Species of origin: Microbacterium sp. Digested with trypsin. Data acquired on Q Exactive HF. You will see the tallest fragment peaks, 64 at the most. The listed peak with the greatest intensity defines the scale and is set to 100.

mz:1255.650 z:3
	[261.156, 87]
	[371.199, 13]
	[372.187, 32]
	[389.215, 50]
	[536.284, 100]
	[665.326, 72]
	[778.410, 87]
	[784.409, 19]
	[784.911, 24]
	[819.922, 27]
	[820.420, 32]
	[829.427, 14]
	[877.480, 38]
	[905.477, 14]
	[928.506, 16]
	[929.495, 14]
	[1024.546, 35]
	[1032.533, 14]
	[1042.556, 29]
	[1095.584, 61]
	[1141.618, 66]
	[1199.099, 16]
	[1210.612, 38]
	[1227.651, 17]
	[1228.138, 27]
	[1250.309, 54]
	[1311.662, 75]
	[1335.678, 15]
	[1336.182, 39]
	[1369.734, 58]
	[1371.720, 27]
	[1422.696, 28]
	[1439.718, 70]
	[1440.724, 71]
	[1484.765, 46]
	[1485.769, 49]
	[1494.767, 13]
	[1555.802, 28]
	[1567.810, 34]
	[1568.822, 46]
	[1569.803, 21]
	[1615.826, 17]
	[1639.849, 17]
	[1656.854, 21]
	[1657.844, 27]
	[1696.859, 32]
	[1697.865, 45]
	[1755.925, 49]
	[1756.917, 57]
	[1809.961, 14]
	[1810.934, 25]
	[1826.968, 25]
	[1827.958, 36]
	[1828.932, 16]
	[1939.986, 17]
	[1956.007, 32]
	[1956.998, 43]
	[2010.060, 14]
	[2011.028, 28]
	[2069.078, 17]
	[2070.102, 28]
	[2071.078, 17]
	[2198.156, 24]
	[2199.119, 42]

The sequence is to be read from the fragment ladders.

For the precursor at m/z 1255.650 in charge state 3+, the neutral mass is 3763.928 Da.

y-ion series, C-terminus onward, starting at 19.018 (water plus a proton):
y(n) 261.156: +242.138 = a mass that would fit E + L/I, or K + N
y(n) 389.215: +128.059 = Q
y(n) 536.284: +147.069 = F
y(n) 665.326: +129.042 = E
y(n) 778.410: +113.084 = L/I
y(n) 877.480: +99.070 = V
y(n) 1024.546: +147.066 = F
y(n) 1095.584: +71.038 = A
y(n) 1210.612: +115.028 = D
y(n) 1311.662: +101.050 = T
y(n) 1439.718: +128.056 = Q
y(n) 1567.810: +128.092 = K
y(n) 1696.859: +129.049 = E
The whole peptide (MH+) lies 2068.08 above the last y ion, matching a gap that this step does not resolve

b ladder from the N-terminus, baseline proton = 1.007:
b(n) 928.506: +927.499 = a gap that this step does not resolve
b(n) 1042.556: +114.050 = N
b(n) 1141.618: +99.062 = V
b(n) 1369.734: +228.116 = a mass that would fit D + L/I, or E + V
b(n) 1484.765: +115.031 = D
b(n) 1555.802: +71.037 = A
b(n) 1656.854: +101.052 = T
b(n) 1755.925: +99.071 = V
b(n) 1826.968: +71.043 = A
b(n) 1956.007: +129.039 = E
b(n) 2069.078: +113.071 = L/I

Partial sequence: <gap 927.499>NV<gap 228.116>DATVAELEKQTDAFVLEFQ<gap 242.138>. I and L are not distinguished.

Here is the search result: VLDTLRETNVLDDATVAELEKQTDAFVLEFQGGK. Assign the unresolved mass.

- VLDTLRET: calculated 927.503, observed 927.499
- LD: calculated 228.111, observed 228.116
- GGK: calculated 242.138, observed 242.138
Peptide mass: 3763.916 Da (calculated).

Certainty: 0.99
Peak identities: 536.284 is y5 | 261.156 is y3 | 778.410 is y7 | 1311.662 is y12 | 665.326 is y6 | 1440.724 is y13 iso1 | 1439.718 is y13 | 1141.618 is b10 | 1095.584 is y10 | 1369.734 is b12 | 1756.917 is b16 iso1 | 389.215 is y4 | 1485.769 is b27-NH3++ | 1755.925 is b16 | 1484.765 is b13 | 1568.822 is y14 iso1 | 1697.865 is y15 iso1 | 1956.998 is b18 iso1 | 1336.182 is b24++ iso1 | 877.480 is y8 | 1210.612 is y11 | 1827.958 is b17 iso1 | 1024.546 is y9 | 1567.810 is y14 | 1956.007 is b18 | 1696.859 is y15 | 372.187 is y4-NH3 | 820.420 is b15-NH3++ | 1042.556 is b9 | 1422.696 is y13-NH3 | 1555.802 is b14 | 1657.844 is b15 iso1 | 819.922 is b15-H2O++ | 1826.968 is b17 | 784.911 is y14++ iso1 | 1656.854 is b15 | 784.409 is y14++ | 1227.651 is b22++ | 2069.078 is b19 | 928.506 is b8 | 1335.678 is b24++ | 905.477 is y16++